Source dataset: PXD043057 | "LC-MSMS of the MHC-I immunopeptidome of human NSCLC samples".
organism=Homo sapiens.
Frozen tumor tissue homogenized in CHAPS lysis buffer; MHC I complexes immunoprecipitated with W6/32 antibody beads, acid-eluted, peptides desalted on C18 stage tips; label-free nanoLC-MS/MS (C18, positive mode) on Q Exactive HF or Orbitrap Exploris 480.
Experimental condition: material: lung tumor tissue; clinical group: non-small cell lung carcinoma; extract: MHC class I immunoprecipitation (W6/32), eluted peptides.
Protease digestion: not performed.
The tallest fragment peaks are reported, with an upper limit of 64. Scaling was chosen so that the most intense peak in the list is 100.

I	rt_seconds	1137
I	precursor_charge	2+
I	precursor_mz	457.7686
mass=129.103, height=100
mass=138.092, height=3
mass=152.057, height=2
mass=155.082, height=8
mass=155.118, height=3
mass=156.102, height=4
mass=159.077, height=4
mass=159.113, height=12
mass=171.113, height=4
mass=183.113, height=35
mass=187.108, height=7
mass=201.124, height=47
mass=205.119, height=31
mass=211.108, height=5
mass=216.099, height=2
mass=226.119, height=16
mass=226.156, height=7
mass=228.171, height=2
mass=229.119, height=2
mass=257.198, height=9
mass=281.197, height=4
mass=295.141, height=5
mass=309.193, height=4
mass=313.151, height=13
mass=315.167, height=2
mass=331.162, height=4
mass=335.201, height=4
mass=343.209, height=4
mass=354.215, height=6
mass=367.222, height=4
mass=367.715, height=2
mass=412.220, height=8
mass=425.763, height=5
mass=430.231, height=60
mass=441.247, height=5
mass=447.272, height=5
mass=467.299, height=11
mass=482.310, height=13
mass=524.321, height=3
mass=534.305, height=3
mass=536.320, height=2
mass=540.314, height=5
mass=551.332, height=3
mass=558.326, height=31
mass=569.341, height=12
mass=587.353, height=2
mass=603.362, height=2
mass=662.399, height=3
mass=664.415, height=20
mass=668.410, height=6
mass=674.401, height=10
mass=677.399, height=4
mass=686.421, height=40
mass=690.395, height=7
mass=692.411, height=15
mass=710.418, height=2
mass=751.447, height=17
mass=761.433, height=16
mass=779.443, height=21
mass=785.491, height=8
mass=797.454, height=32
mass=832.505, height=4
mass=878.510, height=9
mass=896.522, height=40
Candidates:
* EVKKPGASV (confidence 0.99)
Modifications: none
Precursor error: -0.7 ppm
Intensity explained: 52%
Bonds covered: 6 of 8
Neutral mass: 913.523 Da
Order not fixed by the main ion series: P5-A7
Peaks accounted for: 155.082 -> PG internal | 159.077 -> AS internal | 187.108 -> y(2)-H2O | 201.124 -> a(2) | 205.119 -> y(2) | 211.108 -> b(2)-H2O | 216.099 -> GAS internal | 226.119 -> PGA internal | 226.156 -> KP internal | 228.171 -> VK internal | 229.119 -> b(2) | 257.198 -> KK internal | 313.151 -> PGAS internal | 315.167 -> y(4)-H2O | 335.201 -> y(7)-NH3^2 | 354.215 -> KPGA internal | 412.220 -> y(5)-H2O | 430.231 -> y(5) | 467.299 -> b(4)-H2O | 540.314 -> y(6)-H2O | 558.326 -> y(6) | 668.410 -> y(7)-H2O | 686.421 -> y(7) | 692.411 -> b(7)-H2O | 710.418 -> b(7) | 779.443 -> b(8)-H2O | 785.491 -> y(8) | 797.454 -> b(8)